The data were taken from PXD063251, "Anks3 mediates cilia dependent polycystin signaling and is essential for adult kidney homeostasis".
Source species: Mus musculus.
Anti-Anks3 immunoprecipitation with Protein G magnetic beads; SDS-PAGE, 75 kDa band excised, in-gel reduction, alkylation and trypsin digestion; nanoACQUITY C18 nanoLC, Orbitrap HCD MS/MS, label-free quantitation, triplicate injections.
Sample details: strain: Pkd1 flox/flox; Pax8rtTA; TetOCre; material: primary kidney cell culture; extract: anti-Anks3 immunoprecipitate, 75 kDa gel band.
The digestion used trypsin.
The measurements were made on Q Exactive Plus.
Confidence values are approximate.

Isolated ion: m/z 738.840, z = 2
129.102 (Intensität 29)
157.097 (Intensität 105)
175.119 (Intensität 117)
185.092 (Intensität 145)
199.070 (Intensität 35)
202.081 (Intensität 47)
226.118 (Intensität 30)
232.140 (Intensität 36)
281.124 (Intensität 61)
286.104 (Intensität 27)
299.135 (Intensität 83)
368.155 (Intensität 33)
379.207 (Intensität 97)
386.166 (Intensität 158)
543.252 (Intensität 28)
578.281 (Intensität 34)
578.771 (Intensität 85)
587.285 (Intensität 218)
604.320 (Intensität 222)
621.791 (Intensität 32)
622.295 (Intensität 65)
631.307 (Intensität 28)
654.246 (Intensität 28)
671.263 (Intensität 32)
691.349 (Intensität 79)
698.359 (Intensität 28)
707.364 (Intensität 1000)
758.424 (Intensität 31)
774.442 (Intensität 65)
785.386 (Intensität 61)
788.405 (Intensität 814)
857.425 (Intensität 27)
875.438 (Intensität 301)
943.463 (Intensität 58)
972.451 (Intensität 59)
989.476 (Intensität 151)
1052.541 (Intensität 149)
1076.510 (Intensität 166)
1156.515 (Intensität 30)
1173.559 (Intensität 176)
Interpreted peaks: y1 175.119, y3 379.207, y5 604.320, y6 691.349, y7 788.405, y8 875.438, y9 989.476, y10 1076.510, y11 1173.559, y11(2+) 587.285, y8-18 857.425, y9-17 972.451, y11-18(2+) 578.281, y11-17(2+) 578.771, y12-18(2+) 621.791, y12-17(2+) 622.295, b2-18 199.070, b3-18 286.104, b7-18 671.263, internal SP-28 157.097, internal SP 185.092, internal SN 202.081, internal PQ 226.118, internal PSN-18 281.124, internal PSN 299.135, internal SPSN 386.166
Peptide call: ESSPSNSPSPQGFR
Match confidence: very high
Modified residues: none
Molecular formula: C61H93N19O24
From protein: Rab11 family-interacting protein 1 (Rab11fip1, Q9D620)
Protein positions: 338-351
Species: Mus musculus
Observed mass: 1475.665 Da